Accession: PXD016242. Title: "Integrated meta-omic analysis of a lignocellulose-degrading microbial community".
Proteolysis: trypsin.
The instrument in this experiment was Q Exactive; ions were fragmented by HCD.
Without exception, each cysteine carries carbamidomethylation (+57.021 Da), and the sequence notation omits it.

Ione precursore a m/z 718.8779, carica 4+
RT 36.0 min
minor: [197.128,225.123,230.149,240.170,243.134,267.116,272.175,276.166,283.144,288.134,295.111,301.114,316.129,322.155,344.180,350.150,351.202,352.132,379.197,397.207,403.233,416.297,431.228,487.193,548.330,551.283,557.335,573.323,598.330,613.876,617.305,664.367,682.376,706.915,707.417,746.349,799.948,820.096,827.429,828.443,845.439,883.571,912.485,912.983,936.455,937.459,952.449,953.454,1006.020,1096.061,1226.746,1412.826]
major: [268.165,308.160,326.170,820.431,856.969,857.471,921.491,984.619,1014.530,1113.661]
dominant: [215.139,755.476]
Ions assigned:
| m/z | ion |
|---|---|
| 416.297 | y3 |
| 755.476 | y6 |
| 883.571 | y7 |
| 984.619 | y8 |
| 1113.661 | y9 |
| 557.335 | y9^2 |
| 1226.746 | y10 |
| 613.876 | y10^2 |
| 1412.826 | y11 |
| 706.915 | y11^2 |
| 799.948 | y13^2 |
| 856.969 | y14^2 |
| 921.491 | y15^2 |
| 1014.530 | y16^2 |
| 1096.061 | y17^2 |
| 820.096 | y20^3 |
| 243.134 | b2 |
| 344.180 | b3 |
| 682.376 | b7 |
| 845.439 | b8 |
| 548.330 | y9-H2O^2 |
| 912.485 | y15-H2O^2 |
| 912.983 | y15-NH3^2 |
| 1006.020 | y16-NH3^2 |
| 225.123 | b2-H2O |
| 326.170 | b3-H2O |
| 397.207 | b4-H2O |
| 551.283 | b6-H2O |
| 664.367 | b7-H2O |
| 827.429 | b8-H2O |
| 215.139 | a2 |
| 230.149 | internal-TK |
| 268.165 | internal-PGL |
| 288.134 | internal-WE-CO |
| 301.114 | internal-ENG |
| 316.129 | internal-WE |
| 322.155 | internal-YW-CO |
| 350.150 | internal-YW |
| 431.228 | internal-PGLY |
| 487.193 | internal-WENG |
| 617.305 | internal-PGLYW |
| 746.349 | internal-PGLYWE |
| 707.417 | y11^2 iso1 |
| 820.431 | y20^3 iso1 |
| 857.471 | y14^2 iso1 |
Likeliest peptide: EITAPGLYWENGEWIETKPLEIKR, 0.99
Formula: C133H202N32O39
Precursor mass error: +0.6 ppm
Intensity explained: 77%
Backbone bonds with an ion: 15 of 23
Precursor neutral mass: 2871.482 Da
Residues the ladder does not order: E1-I2, P5-L7, G12-E13, P19-E21, I22-R24